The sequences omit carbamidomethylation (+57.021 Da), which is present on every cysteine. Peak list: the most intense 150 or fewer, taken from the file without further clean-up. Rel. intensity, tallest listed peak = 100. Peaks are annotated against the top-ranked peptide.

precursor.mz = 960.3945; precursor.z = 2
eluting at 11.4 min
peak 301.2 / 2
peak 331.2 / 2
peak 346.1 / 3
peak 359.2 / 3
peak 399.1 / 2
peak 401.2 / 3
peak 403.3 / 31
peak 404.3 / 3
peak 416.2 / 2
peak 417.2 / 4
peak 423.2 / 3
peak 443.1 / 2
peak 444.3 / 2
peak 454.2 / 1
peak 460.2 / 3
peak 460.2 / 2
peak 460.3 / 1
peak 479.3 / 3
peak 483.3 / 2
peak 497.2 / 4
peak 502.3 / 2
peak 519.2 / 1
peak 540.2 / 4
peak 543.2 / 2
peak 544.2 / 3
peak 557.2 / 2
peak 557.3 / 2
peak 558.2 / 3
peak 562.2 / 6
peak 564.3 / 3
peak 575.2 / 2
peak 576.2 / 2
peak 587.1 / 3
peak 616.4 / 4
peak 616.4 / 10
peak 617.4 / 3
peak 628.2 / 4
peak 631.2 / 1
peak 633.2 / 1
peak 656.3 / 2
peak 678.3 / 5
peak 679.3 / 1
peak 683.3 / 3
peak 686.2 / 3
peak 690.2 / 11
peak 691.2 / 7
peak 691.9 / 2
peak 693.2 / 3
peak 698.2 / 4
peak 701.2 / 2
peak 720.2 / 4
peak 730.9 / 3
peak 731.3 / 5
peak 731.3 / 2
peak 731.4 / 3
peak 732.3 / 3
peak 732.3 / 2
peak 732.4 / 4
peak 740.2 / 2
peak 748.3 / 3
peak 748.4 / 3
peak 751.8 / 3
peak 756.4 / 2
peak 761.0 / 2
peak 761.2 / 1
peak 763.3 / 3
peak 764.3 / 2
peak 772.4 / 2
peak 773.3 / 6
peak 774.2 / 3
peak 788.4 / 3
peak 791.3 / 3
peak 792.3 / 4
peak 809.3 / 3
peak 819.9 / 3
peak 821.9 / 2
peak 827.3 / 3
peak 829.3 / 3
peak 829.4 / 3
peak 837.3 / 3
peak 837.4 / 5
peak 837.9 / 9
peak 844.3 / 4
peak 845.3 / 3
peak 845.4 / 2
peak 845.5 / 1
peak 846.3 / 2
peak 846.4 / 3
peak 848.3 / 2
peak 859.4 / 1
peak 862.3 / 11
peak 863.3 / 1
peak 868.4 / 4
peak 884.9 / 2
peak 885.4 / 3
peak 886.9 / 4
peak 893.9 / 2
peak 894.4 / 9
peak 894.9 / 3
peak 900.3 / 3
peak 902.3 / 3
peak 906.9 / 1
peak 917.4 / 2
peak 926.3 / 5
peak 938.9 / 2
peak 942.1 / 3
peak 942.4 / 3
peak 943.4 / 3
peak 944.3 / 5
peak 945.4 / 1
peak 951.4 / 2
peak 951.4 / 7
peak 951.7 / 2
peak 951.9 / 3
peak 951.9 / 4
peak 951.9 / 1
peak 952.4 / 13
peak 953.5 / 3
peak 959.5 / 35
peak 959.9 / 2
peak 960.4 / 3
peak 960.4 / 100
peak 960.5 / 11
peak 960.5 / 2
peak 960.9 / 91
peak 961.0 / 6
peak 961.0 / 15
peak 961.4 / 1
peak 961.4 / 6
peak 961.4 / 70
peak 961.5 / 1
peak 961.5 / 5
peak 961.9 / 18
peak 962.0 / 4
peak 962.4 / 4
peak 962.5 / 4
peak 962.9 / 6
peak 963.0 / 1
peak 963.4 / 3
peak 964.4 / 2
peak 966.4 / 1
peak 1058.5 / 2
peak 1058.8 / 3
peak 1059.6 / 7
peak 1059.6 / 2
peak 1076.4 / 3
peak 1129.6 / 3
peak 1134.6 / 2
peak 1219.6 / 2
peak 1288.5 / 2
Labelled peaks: 403.3 (y3), 502.3 (y4), 616.4 (y5), 731.4 (y6), 845.4 (y7), 1058.5 (y9), 1129.6 (y10), 730.9 (y13++), 788.4 (y14++), 460.2 (b4), 575.2 (b5), 690.2 (b6), 791.3 (b7), 862.3 (b8), 942.4 (y8-NH3), 443.1 (b4-NH3), 557.3 (b5-H2O), 558.2 (b5-NH3), 773.3 (b7-H2O), 844.3 (b8-H2O), 943.4 (b9-H2O), 944.3 (b9-NH3), 763.3 (a7), 951.4 (precursor-H2O++), 404.3 (y3 isotope), 617.4 (y5 isotope), 863.3 (b8 isotope), 945.4 (b9-NH3 isotope)
Sequence: NDDDDDTAVNNDNVRID
Chance of being right: 99%
Mods: none; Chemical formula: C73H114N24O37; Calculated mass: 1918.7777 Da; Error: -1.7 ppm; Bonds covered: 11 of 16; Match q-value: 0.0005; Protein: Serine/threonine-protein kinase TOR1 (TOR1, P35169); Protein positions: 1777-1793; Species: Saccharomyces cerevisiae; Observed mass: 1918.774 Da; Order taken from the database: N1-D3, V9-N10, R15-D17

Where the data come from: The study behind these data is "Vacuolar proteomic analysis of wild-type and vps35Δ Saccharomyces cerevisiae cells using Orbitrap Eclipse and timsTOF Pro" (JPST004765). The sample comes from Saccharomyces cerevisiae. Enzyme: trypsin. Fragment masses are of low resolution, good to about 0.5 m/z.